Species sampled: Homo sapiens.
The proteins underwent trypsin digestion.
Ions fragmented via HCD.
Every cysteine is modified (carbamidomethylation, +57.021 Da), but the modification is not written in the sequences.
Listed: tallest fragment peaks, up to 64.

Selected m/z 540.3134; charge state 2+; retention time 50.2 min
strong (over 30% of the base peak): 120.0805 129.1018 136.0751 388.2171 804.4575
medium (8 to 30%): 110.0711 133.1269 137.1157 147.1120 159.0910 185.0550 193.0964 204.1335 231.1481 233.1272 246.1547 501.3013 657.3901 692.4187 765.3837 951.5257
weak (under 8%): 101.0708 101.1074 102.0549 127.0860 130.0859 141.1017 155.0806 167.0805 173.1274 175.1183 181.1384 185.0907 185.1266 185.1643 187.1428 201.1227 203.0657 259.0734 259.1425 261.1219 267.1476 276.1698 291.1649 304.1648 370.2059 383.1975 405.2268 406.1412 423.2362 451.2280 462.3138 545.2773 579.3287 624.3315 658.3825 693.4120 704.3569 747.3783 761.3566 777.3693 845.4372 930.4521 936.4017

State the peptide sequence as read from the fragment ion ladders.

Converting the precursor at m/z 540.3134 (2+) to neutral mass gives 1078.612 Da.

y ions in order from the C-terminus, measured from water plus a proton (19.018):
y1 147.1120: +128.0942 = K
y2 204.1335: +57.0215 = G
y3 291.1649: +87.0314 = S
y4 388.2171: +97.0522 = P
y5 501.3013: +113.0842 = L/I
y? 657.3901: +156.0888 = possibly R, or G + V (order not shown)
y? 804.4575: +147.0674 = F
y? 951.5257: +147.0682 = F
End of the y ladder to MH+: 128.09 = K

The b series goes from the N-terminus, and its starting value is a proton (1.007):
b2 276.1698: +275.1625 = possibly F + K (order not shown)
b3 423.2362: +147.0664 = F
b? 579.3287: +156.0925 = possibly R, or G + V (order not shown)

Partial sequence: KFF{156.0925}LPSGK. L stands for leucine or isoleucine, which have the same mass.

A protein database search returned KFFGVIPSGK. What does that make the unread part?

Gap 156.0925 -> GV (156.090)
Whole peptide: calculated 1078.618 Da, measured 1078.612.

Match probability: 99%
Peaks accounted for:
101.1074,a1
120.0805,immonium F
129.1018,y1-H2O
130.0859,y1-NH3
147.1120,y1
204.1335,y2
259.1425,b2-NH3
276.1698,b2
291.1649,y3
304.1648,FGV internal
370.2059,y4-H2O
388.2171,y4
405.2268,b3-H2O
423.2362,b3
501.3013,y5
579.3287,b5
657.3901,y7
804.4575,y8
951.5257,y9